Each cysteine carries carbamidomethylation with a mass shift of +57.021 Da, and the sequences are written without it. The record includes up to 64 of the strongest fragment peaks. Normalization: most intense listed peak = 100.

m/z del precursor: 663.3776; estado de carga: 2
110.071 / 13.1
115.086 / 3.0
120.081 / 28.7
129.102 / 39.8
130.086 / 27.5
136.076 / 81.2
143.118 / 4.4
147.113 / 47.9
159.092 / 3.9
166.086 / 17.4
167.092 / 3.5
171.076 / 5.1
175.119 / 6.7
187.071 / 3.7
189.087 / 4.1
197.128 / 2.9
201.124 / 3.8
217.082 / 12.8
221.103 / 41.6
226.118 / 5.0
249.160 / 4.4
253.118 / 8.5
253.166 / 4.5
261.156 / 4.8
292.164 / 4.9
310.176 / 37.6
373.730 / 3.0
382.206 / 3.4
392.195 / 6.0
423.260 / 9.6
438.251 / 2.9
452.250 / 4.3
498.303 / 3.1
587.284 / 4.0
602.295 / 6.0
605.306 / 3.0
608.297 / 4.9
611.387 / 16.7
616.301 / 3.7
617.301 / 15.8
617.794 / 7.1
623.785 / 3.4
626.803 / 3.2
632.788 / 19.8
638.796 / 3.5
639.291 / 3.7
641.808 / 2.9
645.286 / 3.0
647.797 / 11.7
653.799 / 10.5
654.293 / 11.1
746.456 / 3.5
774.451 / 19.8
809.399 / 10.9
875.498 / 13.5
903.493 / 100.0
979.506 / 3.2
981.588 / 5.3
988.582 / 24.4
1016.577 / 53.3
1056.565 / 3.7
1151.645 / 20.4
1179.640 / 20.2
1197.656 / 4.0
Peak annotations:
ion	m/z
y1	147.113
y2	310.176
y3	423.260
y8	1056.565
b4	498.303
b5	611.387
b6	774.451
b7	903.493
b7²⁺	452.250
b8	1016.577
b9	1179.640
y1-H2O	129.102
y1-NH3	130.086
y2-H2O	292.164
b2-NH3	253.166
b3-NH3	382.206
a6	746.456
a7	875.498
a8	988.582
a9	1151.645
imm(Y)	136.076
What it could be:
  LREVLYELYK (0.99)
Elemental formula: C63H100N14O17
Precursor mass error: +1.2 ppm
Matched intensity: 62%
Backbone bonds with an ion: 7 of 9
Protein match: V-type proton ATPase subunit C 1 (ATP6V1C1, P21282)
Position in protein: 331-340
Observed mass: 1324.741 Da

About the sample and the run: Origin (species): Bos taurus. Sample details: material: rod outer segment membranes. Protease used: trypsin. Acquisition: HCD on Orbitrap Exploris 480.